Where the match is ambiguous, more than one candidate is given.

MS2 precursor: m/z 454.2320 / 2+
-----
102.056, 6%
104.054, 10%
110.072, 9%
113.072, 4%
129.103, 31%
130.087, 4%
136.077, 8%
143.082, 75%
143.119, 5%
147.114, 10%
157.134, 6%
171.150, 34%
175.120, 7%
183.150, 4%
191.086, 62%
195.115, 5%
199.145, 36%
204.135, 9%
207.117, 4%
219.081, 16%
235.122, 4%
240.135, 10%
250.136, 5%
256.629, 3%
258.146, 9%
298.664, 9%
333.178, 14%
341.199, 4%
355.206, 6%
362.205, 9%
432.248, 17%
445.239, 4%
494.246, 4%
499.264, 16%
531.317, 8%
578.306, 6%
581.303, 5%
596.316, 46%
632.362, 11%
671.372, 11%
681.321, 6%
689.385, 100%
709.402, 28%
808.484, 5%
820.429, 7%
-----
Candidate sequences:
- SMGTVVGEK (confident)
PTMs: none
Monoisotopic mass: 906.4481 Da
Explained intensity: 56%
Bonds covered: 7 of 8
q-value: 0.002
Measured neutral mass: 906.449 Da
Termini: one end was not made by the enzyme
Order taken from the database: G7-E8
Peak annotations: 102.056 is imm. E, 104.054 is imm. M, 129.103 is y1-H2O+, 130.087 is y1-NH3+, 147.114 is y1+, 171.150 is internal VV-CO, 191.086 is a2+, 199.145 is internal VV, 219.081 is b2+, 258.146 is y2-H2O+, 333.178 is y3+, 432.248 is y4+, 531.317 is y5+, 632.362 is y6+, 671.372 is y7-H2O+, 689.385 is y7+, 820.429 is y8+

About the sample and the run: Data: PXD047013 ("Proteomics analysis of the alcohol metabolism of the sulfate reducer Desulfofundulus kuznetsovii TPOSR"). The sample analysed here came from Desulfofundulus sp. TPOSR. Experimental condition: strain: TPOSR (DSM 110707); genome: GCF_011393055.1; material: cells; treatment: lactate (20 mM) as electron donor; time: mid-exponential phase. Digested with trypsin. Run on Orbitrap Exploris 480, fragmented with HCD.